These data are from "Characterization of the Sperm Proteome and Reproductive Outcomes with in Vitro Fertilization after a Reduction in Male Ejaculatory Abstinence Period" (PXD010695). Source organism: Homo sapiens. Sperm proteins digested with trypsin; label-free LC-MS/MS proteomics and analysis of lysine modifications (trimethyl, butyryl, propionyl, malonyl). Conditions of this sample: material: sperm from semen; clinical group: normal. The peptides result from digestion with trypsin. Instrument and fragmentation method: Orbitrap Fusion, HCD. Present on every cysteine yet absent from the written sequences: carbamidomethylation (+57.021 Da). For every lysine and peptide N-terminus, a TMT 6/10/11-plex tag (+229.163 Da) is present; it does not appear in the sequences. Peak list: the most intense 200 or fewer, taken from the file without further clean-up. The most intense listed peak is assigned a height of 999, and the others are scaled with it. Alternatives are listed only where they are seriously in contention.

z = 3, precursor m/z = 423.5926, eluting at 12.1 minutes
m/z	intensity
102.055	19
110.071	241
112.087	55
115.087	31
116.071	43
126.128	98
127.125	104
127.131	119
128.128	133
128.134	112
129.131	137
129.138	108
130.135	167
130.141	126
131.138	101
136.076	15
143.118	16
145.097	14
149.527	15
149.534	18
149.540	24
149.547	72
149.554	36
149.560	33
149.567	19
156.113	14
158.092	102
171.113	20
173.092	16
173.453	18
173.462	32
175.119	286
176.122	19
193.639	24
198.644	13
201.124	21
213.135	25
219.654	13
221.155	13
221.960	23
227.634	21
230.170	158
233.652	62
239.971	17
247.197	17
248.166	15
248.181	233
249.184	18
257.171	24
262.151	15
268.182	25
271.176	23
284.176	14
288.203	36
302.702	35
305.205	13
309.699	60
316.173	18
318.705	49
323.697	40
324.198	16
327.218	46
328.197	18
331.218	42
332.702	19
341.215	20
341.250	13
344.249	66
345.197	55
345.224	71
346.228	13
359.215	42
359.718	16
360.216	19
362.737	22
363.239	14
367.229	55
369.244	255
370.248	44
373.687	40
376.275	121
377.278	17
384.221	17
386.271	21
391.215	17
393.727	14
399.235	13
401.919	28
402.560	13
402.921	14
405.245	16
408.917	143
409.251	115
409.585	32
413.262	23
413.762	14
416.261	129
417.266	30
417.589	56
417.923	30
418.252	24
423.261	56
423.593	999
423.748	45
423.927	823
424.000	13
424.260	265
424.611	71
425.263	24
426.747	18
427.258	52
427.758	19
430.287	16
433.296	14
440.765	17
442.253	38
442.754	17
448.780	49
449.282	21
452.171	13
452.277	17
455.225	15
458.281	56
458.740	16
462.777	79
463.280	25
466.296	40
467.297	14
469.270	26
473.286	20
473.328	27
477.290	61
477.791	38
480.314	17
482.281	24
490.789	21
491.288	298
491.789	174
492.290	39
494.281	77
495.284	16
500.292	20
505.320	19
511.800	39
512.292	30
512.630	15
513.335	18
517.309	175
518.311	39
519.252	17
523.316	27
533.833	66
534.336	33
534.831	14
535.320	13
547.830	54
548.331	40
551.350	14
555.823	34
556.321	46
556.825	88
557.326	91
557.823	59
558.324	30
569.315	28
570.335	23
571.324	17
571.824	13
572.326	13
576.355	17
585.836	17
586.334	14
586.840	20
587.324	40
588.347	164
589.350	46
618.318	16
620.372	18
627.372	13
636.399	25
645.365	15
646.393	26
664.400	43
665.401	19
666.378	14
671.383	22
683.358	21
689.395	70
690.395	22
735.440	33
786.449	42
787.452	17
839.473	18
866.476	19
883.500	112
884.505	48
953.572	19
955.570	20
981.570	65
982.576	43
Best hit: RPPTATAGLR (99%)
Mods: only the fixed ones | Monoisotopic mass: 1267.7564 Da | Precursor mass error: -0.3 ppm | Explained intensity: 60% | Measured neutral mass: 1267.756 Da
Marked peaks: 112.09 immonium R-17; 126.13 reporter ion; 127.13 reporter ion; 127.13 reporter ion; 128.13 reporter ion; 128.13 reporter ion; 129.13 reporter ion; 129.14 reporter ion; 130.14 reporter ion; 130.14 reporter ion; 131.14 reporter ion; 143.12 internal GL-28; 145.10 internal TA-28; 158.09 y1-17; 171.11 internal GL; 173.09 internal TA; 175.12 y1; 176.12 y1 M+1; 193.64 b1(2+); 230.17 whole tag; 233.65 b2-17(2+); 271.18 y2-17; 288.20 y2; 328.20 y3-17; 332.70 b4-17(2+); 341.22 b4(2+); 345.20 y7(2+); 345.22 y3; 346.23 y3 M+1; 386.27 b1; 393.73 y8(2+); 399.24 y4-17; 416.26 y4; 417.27 y4 M+1; 417.59 parent-18(3+); 417.92 parent-18(3+) M+1; 418.25 b6-18(2+); 423.59 parent(3+); 423.93 parent(3+) M+1; 424.26 parent(3+) M+2; 427.26 b6(2+); 427.76 b6(2+) M+1; 442.25 y9(2+); 442.75 y9(2+) M+1; 462.78 b7(2+); 463.28 b7(2+) M+1; 466.30 b2-17; 467.30 b2-17 M+1; 482.28 b8-18(2+); 491.29 b8(2+); 491.79 b8(2+) M+1; 492.29 b8(2+) M+2; 517.31 y5; 518.31 y5 M+1; 547.83 b9(2+); 548.33 b9(2+) M+1; 570.34 y6-18; 571.32 y6-17; 572.33 y6-17 M+1; 588.35 y6; 589.35 y6 M+1; 664.40 b4-17; 665.40 b4-17 M+1; 671.38 y7-18; 689.40 y7; 690.40 y7 M+1; 735.44 b5-17; 786.45 y8; 787.45 y8 M+1; 866.48 y9-17; 883.50 y9; 884.51 y9 M+1; 953.57 a8; 981.57 b8; 982.58 b8 M+1